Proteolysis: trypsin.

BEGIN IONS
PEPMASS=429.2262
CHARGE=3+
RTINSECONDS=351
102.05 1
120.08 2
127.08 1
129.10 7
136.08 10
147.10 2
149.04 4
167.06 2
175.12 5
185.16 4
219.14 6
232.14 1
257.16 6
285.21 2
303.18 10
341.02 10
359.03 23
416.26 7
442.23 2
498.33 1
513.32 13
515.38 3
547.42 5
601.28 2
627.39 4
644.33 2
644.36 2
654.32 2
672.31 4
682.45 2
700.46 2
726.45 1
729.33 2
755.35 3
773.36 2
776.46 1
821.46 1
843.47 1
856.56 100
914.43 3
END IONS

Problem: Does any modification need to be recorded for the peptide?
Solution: Modifications to report: none.

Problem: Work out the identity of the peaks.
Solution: y1 (175.12), y2 (232.14), y3 (303.18), y4 (416.26), y5 (513.32), y5²⁺ (257.16), y9 (843.47), b6 (601.28), b7 (672.31), b8 (773.36), b8-H2O (755.35), imm. Y (136.08)

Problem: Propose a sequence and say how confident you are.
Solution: YAAHTGATPIAGR
Est. probability: 99%

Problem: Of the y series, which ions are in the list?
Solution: y1, y2, y3, y4, y5 and y9.

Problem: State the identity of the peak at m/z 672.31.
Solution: The peak at m/z 672.31 is assigned to b7, which represents the first 7 residues (YAAHTGA), charge 1+.

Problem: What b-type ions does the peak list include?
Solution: b6, b7 and b8.

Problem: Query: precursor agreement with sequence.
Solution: Computed m/z 429.2264, giving -0.6 ppm error.